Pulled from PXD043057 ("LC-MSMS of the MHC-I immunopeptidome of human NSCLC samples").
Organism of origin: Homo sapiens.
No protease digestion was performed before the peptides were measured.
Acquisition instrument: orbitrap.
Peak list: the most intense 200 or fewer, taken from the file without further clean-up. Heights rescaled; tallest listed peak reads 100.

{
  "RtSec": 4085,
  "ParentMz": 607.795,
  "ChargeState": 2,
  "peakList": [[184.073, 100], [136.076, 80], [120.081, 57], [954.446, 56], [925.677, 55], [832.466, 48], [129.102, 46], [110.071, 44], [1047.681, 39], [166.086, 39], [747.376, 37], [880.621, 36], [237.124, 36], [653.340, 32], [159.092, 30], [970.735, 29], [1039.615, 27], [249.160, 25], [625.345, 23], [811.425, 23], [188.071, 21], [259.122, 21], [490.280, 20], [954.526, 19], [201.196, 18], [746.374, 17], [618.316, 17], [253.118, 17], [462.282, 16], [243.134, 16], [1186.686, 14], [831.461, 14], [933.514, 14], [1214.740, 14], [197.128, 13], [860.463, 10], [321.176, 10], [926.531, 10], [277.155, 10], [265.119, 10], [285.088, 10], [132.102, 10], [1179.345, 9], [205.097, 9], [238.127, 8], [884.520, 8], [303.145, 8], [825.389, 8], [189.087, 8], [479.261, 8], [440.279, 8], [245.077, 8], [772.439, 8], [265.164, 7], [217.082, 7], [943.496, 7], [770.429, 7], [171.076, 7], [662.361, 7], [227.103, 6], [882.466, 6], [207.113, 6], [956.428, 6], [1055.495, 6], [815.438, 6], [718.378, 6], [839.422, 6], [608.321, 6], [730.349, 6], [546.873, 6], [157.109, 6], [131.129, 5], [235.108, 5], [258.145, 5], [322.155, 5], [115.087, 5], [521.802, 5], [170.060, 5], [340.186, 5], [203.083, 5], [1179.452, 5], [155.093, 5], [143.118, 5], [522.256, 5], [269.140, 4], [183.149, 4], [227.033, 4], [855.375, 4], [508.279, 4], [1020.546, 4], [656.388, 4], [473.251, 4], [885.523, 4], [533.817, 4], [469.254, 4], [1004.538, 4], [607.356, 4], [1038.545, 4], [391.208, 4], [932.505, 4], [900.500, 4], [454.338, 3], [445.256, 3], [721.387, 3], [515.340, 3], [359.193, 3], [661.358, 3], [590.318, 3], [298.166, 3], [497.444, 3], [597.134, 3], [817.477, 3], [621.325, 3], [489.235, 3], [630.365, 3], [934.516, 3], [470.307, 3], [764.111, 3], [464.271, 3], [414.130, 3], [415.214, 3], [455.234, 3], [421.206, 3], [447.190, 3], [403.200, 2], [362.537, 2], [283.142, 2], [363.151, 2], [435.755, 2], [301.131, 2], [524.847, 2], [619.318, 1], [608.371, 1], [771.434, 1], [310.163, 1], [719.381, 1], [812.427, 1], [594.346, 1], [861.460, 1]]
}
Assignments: 132.102 y1 +L, 391.208 b3 +RYA, 490.280 b4 +V, 653.340 b5 +Y, 839.422 b6 +W, 954.446 b7 +D, 243.134 y2-H2O, 303.145 b2-NH3, 473.251 b4-NH3, 462.282 a4, 625.345 a5, 811.425 a6, 136.076 Y immonium, 159.092 W immonium, 812.427 a6 13C
Putative peptide: RYAVYWDEL
P(correct): 0.99
Modified residues: none
Elemental formula: C58H79N13O16
Explained intensity: 20%
Bond coverage: 6 of 8
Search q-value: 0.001
From protein: Triacylglycerol hydrolase DDHD2 (DDHD2, O94830)
Protein's organism: Homo sapiens
Neutral mass: 1213.575 Da